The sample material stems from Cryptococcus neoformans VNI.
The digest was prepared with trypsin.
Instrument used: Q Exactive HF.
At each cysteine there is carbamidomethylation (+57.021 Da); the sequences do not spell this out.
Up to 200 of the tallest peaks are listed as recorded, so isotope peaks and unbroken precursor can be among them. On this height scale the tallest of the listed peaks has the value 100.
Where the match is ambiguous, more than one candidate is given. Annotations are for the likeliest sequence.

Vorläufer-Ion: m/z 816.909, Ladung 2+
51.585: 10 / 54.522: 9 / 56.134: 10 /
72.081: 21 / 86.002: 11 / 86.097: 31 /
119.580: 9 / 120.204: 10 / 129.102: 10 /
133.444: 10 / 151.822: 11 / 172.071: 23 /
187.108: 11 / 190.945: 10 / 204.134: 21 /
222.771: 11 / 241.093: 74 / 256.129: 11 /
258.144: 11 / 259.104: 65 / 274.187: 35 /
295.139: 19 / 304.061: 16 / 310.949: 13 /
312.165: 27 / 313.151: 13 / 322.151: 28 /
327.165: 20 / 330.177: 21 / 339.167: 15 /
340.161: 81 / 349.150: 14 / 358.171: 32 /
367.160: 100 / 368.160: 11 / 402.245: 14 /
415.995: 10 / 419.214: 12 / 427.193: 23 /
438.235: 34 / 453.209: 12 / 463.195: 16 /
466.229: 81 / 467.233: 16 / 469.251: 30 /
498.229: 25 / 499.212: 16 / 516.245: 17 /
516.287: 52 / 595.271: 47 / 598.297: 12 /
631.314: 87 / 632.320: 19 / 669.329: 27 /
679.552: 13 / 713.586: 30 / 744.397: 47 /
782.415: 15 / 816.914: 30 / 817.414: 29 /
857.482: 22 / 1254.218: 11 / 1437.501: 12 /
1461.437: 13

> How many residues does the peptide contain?
The peptide has 15 residues.

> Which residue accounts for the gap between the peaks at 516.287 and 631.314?
A residue mass of 115.027, that of aspartate (D), matches the observed gap of 115.027.

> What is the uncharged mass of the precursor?
With 1.00728 as the proton mass, (m/z − 1.00728) × 2 = 1631.803 Da.

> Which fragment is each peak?
274.187 y2, 402.245 y3, 516.287 y4, 631.314 y5, 744.397 y6, 857.482 y7, 172.071 b2, 259.104 b3, 358.171 b4, 516.245 b6, 241.093 b3-H2O, 340.161 b4-H2O, 427.193 b5-H2O, 498.229 b6-H2O, 499.212 b6-NH3, 330.177 a4, 187.108 internal SV, 258.144 internal VSA, 72.081 immonium V, 86.097 immonium L/I, 632.320 y5 isotope

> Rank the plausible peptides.
GNSVSAMELLDNQRV
ID confidence: 0.90
Also possible: none